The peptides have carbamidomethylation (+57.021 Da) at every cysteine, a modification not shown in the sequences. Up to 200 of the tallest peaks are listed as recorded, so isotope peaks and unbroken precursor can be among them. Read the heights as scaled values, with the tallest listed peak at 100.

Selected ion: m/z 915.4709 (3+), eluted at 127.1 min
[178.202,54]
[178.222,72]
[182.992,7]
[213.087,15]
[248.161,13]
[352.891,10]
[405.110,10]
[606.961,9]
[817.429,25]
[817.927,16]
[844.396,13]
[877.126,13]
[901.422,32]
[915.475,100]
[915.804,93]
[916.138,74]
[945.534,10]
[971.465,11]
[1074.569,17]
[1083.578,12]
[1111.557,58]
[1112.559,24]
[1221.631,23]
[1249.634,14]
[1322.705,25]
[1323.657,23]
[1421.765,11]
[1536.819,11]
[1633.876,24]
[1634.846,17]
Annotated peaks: {"213.087": "PD internal", "248.161": "y2", "817.429": "y14 2+", "817.927": "y14 2+ 13C", "844.396": "b7", "877.126": "y23 3+", "901.422": "b8", "915.475": "parent 3+", "915.804": "parent 3+ 13C", "916.138": "parent 3+ 13C2", "945.534": "y8", "1074.569": "y9", "1111.557": "b10", "1112.559": "b10 13C", "1221.631": "y10", "1322.705": "y11", "1323.657": "b12", "1421.765": "y12", "1536.819": "y13", "1633.876": "y14"}
Likeliest peptide: DAVLRCEGPIPDVTFELLREGETK (90%)
Mass error: +2.1 ppm | Intensity explained: 74% | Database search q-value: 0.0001 | Precursor neutral mass: 2743.391 Da | Order not shown by the fragments: A2-E7, P9-I10, L17-E22, T23-K24

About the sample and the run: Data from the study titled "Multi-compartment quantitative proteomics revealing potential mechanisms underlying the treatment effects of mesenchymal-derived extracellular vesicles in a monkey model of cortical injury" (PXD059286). The sample material stems from Macaca mulatta. Experimental condition: material: depleted plasma; health: cortical injury of primary motor cortex; time: 14 days after injury (before second infusion). Digested with trypsin. Instrument = Orbitrap Fusion Lumos; fragmentation = HCD.